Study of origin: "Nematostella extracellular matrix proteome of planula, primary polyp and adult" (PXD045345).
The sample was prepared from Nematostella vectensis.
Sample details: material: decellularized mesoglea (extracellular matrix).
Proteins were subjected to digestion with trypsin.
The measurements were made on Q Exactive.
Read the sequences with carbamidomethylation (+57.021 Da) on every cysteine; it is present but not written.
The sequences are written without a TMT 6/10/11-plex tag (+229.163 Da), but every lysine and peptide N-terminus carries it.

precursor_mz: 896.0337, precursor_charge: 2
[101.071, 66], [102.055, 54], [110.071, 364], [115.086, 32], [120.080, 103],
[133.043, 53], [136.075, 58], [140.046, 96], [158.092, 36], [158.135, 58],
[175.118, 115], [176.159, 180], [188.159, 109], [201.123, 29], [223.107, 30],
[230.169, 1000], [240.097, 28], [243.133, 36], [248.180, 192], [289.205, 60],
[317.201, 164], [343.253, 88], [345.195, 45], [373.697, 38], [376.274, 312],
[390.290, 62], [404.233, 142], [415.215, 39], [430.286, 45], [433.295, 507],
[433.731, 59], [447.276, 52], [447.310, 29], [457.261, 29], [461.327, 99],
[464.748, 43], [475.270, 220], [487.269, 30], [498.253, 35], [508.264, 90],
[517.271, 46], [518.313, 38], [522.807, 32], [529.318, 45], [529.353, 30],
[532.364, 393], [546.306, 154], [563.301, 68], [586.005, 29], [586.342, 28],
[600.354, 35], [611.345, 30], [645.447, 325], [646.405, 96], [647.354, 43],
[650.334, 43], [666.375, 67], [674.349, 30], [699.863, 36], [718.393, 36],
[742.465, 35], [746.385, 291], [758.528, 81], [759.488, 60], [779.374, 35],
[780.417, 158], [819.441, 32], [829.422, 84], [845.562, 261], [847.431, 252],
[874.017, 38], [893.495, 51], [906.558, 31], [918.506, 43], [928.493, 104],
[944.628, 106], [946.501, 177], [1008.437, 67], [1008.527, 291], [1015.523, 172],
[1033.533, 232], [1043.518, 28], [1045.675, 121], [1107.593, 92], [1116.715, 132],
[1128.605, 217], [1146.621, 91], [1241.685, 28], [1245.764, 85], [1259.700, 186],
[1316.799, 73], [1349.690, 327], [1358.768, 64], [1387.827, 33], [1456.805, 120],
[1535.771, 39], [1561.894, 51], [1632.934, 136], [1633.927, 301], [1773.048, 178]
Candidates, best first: {"SSAAEATVSIIVGK": 0.99}
Precursor mass error: -1.5 ppm
Explained intensity: 56%
Cleavages seen: 13 of 13
Measured neutral mass: 1790.053 Da
Stretches of unproven order: none
Fragment ions: 102.055 is imm(E), 201.123 is internal TV, 230.169 is tag ion, 289.205 is a1, 317.201 is b1, 376.274 is y1, 404.233 is b2, 433.295 is y2, 447.276 is a3, 457.261 is b3-H2O, 475.270 is b3, 518.313 is a4, 532.364 is y3, 546.306 is b4, 645.447 is y4, 718.393 is a6, 746.385 is b6, 758.528 is y5, 819.441 is a7, 829.422 is b7-H2O, 845.562 is y6, 847.431 is b7, 918.506 is a8, 928.493 is b8-H2O, 944.628 is y7, 946.501 is b8, 1015.523 is b9-H2O, 1033.533 is b9, 1045.675 is y8, 1116.715 is y9, 1128.605 is b10-H2O, 1146.621 is b10, 1241.685 is b11-H2O, 1245.764 is y10, 1259.700 is b11, 1316.799 is y11, 1358.768 is b12, 1387.827 is y12